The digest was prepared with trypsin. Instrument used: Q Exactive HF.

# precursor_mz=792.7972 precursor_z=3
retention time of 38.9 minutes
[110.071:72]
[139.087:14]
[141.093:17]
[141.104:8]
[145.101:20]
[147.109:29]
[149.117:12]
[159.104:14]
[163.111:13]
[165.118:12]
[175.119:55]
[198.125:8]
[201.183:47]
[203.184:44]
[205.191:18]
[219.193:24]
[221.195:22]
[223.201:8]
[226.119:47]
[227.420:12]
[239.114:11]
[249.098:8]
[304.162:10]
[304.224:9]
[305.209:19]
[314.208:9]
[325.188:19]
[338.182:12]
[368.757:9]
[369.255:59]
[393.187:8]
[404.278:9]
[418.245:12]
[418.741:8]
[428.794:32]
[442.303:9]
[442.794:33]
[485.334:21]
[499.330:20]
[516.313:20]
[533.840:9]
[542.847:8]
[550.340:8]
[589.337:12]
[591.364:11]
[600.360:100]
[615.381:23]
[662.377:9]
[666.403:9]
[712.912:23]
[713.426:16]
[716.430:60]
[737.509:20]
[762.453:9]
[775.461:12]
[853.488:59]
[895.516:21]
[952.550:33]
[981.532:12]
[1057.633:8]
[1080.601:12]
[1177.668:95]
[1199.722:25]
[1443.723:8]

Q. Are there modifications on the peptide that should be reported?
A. Yes, specifically an iTRAQ 8-plex tag on the N-terminus and an iTRAQ 8-plex tag on K1.

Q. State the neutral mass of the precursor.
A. By the relation M = (m/z − 1.00728) × 3, M is 2375.370 Da.

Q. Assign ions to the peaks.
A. y1 at 175.119, y2 at 304.162, y4 at 516.313, y5 at 615.381, y6 at 716.430, y7 at 853.488, y8 at 952.550, y9 at 1080.601, y10 at 1177.668, y10(2+) at 589.337, b1 at 737.509, b1(2+) at 369.255, b2(2+) at 442.794, b3(2+) at 499.330, b4(2+) at 542.847, b5 at 1199.722, b5(2+) at 600.360, b7(2+) at 712.912, b8(2+) at 762.453, y7-H2O(2+) at 418.245, y7-NH3(2+) at 418.741, b4-H2O(2+) at 533.840, b5-H2O(2+) at 591.364, PQ-CO internal at 198.125, PQ internal at 226.119, HT internal at 239.114, TVL internal at 314.208, PQV internal at 325.188, VHT internal at 338.182, imm(H) at 110.071, intact tag at 305.209

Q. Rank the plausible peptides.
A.
1. [+304.2054]-K[+304.2054]FLSDPQVHTVLVER [0.99]

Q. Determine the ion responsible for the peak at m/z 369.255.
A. Identity of m/z 369.255: b1(2+) - the first residue (K), charge 2+.

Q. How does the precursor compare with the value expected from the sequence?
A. Theoretical m/z = 792.8002, thus error = -3.7 ppm.